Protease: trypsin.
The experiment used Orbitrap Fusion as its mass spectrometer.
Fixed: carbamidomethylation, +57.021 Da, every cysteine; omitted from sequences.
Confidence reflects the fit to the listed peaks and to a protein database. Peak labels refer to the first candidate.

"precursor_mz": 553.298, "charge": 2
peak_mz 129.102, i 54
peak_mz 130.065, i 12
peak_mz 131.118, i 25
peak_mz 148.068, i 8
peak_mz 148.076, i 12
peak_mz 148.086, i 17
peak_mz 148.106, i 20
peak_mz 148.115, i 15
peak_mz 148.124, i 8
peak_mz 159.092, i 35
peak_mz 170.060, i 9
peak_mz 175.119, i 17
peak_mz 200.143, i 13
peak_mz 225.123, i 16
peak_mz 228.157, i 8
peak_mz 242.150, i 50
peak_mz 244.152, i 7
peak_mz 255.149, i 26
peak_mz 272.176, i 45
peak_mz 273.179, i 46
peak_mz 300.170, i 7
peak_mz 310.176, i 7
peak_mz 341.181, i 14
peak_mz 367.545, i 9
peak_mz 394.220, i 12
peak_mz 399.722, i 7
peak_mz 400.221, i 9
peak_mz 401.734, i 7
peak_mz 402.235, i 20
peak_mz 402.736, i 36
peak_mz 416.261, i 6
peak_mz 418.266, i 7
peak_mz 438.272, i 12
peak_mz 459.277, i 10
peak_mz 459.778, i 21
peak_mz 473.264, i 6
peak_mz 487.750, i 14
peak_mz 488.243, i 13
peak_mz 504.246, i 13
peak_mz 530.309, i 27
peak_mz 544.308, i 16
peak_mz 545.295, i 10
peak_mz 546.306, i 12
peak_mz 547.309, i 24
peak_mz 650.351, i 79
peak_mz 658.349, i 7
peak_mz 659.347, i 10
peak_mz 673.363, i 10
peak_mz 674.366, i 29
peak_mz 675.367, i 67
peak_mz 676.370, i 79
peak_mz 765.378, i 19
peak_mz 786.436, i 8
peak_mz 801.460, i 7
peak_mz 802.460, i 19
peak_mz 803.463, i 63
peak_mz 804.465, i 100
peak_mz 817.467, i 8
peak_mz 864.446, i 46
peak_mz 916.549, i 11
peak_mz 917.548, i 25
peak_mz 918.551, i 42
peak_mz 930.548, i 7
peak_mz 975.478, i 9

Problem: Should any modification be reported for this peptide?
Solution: The answer is no.

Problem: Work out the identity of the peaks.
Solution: y2 = 310.176 | y3 = 438.272 | y5 = 650.351 | y6 = 765.378 | y7 = 864.446 | b2 = 242.150 | y1-18 = 129.102 | y8-17 = 975.478 | y8-18^2 = 487.750 | y8-17^2 = 488.243 | b2-17 = 225.123

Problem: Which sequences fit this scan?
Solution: LQVDPDKYK - 0.99

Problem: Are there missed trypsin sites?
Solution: 1, namely after K7.

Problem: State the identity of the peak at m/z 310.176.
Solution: The ion y2 gives the peak at m/z 310.176; it corresponds to the last 2 residues (YK), charge 1+.

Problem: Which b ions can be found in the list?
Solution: b2.

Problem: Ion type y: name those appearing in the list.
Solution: y2, y3, y5, y6 and y7.